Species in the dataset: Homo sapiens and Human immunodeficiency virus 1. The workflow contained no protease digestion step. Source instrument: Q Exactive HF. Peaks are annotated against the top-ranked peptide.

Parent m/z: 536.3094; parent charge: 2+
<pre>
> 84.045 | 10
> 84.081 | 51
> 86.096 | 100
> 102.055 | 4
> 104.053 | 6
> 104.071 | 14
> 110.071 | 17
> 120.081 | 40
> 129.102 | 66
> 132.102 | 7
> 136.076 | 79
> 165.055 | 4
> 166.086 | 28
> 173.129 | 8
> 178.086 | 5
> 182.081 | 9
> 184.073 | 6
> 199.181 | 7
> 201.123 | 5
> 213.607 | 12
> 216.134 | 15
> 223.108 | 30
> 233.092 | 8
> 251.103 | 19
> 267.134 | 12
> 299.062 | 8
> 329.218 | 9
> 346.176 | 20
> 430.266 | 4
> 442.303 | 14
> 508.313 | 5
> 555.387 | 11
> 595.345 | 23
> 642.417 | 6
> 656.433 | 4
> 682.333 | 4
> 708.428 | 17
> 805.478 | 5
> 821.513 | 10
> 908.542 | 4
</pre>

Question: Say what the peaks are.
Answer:
166.086	y1+
267.134	y2+
508.313	y4+
595.345	y5+
708.428	y6+
821.513	y7+
908.542	y8+
251.103	b2+
805.478	b7+
233.092	b2-H2O+
346.176	b3-H2O+
223.108	a2+
173.129	internal-SL-CO
201.123	internal-SL
216.134	internal-SK
329.218	internal-LSK
430.266	internal-SKIT
442.303	internal-LLSK
84.081	imm(K-NH3)
86.096	imm(L/I)
120.081	imm(F)
136.076	imm(Y)

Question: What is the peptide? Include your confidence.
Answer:
1. YSLLSKITF [confident]

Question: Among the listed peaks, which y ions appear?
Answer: y1, y2, y4, y5, y6, y7 and y8.

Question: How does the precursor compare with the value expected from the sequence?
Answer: A theoretical m/z of 536.3079 puts the error at +2.8 ppm.

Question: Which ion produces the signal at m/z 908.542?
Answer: mz=908.542; ion=y8+; description=the last 8 residues (SLLSKITF), charge 1+